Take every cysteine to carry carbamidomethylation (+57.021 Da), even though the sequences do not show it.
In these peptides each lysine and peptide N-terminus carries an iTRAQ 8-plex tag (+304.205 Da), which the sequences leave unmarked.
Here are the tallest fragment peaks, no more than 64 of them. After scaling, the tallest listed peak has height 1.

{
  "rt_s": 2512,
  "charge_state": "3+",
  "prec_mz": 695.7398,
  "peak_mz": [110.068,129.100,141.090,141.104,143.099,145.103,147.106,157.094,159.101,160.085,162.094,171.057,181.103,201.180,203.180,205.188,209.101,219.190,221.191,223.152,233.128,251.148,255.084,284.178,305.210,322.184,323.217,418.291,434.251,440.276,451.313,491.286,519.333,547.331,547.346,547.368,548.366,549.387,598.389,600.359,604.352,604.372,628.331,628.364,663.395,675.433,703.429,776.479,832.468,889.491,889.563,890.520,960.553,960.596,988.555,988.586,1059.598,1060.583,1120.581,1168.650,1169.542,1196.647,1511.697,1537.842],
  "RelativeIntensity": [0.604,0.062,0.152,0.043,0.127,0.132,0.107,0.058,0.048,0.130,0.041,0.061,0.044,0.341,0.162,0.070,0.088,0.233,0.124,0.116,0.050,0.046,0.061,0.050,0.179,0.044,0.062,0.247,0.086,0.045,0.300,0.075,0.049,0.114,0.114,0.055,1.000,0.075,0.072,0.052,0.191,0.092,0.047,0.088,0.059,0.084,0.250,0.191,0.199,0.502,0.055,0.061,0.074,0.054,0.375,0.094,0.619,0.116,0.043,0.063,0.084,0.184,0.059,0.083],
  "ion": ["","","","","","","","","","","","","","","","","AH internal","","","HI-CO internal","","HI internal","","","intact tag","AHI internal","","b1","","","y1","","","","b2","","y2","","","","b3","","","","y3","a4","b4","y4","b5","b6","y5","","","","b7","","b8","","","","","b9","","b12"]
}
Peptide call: LEGVEGVAHIIDPK (0.99)
Formula: C80[13C]14H157N23[15N]2O27; Share of listed intensity explained: 54%; Cleavages seen: 13 of 13; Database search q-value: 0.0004; Protein: Cytoplasmic dynein 1 heavy chain 1 (Dync1h1, Q9JHU4); Protein positions: 2242-2255; Precursor neutral mass: 2084.198 Da; Stretches of unproven order: none

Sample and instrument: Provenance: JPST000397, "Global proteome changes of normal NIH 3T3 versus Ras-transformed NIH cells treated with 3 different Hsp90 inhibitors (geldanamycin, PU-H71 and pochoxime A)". This sample is of Mus musculus origin. Sample conditions: material: cultured fibroblast cells; time: 24 h treatment; medium: DMEM with 10% fetal bovine serum; mixed in run: normal NIH-3T3 and Ras-transformed NIH-3T3 cells treated with vehicle (DMSO), geldanamycin, PU-H71 or pochoxime A. Enzyme used for proteolysis: trypsin. Analysis was carried out on TripleTOF 5600.